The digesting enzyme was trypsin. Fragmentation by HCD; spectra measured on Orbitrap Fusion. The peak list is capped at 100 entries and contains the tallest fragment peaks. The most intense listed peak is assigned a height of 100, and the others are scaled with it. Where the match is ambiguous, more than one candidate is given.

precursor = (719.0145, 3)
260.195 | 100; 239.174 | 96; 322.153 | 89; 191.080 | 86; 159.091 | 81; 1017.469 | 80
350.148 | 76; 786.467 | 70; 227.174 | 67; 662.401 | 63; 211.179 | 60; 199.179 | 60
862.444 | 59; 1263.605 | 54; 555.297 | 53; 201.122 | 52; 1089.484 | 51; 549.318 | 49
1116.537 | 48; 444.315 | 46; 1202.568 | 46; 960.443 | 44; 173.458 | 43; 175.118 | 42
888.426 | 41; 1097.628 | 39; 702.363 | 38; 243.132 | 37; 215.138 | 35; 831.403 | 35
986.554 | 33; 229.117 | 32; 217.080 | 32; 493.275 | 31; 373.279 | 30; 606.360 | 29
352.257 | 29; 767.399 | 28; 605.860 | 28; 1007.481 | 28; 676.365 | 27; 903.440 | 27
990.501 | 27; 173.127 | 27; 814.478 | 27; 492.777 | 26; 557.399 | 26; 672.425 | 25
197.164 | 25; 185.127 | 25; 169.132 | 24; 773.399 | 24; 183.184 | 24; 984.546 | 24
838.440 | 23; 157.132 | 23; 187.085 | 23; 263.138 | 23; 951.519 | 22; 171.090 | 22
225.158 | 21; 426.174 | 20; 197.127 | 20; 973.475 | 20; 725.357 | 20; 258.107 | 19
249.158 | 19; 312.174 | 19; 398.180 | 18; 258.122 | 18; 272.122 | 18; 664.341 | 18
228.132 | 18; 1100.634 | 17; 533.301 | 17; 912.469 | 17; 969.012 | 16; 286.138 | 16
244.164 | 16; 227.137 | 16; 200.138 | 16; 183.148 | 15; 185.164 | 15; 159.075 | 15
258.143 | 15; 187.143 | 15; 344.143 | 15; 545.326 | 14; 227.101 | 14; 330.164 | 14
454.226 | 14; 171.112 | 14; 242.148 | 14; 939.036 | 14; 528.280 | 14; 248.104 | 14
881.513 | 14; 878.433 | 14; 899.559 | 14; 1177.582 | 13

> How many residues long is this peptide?
Residue count: 19.

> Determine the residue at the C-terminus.
Arginine [R].

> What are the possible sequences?
1) YWASLGDVFVEDAFGSVHR, 99%

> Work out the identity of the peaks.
[(159.091, "imm. W"), (175.118, "y1"), (258.143, "SLG internal"), (272.122, "GDV internal"), (286.138, "LGD internal"), (312.174, "y2"), (322.153, "a2"), (344.143, "VED internal"), (350.148, "b2"), (555.297, "y5"), (702.363, "y6"), (773.399, "y7"), (888.426, "y8"), (903.440, "y17^2+"), (1017.469, "y9"), (1116.537, "y10"), (1263.605, "y11")]
Likely interfering peptide: ETDKPFLM(ox)AVEDVMTISGR, 3+, precursor 719.02. Ions: y5 533.301, y6 664.341, y8 878.433, y9 1007.481, y11 1177.582